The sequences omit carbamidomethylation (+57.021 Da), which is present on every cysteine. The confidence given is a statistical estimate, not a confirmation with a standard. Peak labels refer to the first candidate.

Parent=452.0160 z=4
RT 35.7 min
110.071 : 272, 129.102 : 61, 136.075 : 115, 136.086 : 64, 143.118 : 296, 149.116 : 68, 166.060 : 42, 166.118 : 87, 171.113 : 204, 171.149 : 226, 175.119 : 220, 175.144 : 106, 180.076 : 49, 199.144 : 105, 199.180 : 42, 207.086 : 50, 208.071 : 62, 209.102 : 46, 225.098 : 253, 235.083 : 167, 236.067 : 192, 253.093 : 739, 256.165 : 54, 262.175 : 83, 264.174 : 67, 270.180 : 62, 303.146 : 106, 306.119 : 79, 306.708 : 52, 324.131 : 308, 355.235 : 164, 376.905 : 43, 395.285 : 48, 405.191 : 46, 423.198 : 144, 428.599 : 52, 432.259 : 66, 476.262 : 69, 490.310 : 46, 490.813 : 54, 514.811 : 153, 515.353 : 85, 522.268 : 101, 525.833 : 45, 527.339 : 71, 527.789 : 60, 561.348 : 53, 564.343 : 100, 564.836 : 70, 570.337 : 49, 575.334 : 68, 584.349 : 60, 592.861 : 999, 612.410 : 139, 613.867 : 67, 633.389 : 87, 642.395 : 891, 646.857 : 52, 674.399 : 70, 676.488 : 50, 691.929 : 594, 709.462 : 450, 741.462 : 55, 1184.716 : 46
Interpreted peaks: none made
Sequence: no peptide assigned

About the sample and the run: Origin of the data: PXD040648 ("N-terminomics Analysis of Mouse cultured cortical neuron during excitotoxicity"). Sample: Mus musculus. Sample conditions: strain: C57BL/6; material: primary cortical neurons (embryonic, 7 days in vitro); medium: neurobasal medium with B27; extract: N-terminal peptide enrichment (TAILS); fraction: fraction 2. Digested with trypsin. The measurements used LTQ Orbitrap as the mass spectrometer and HCD for fragmentation.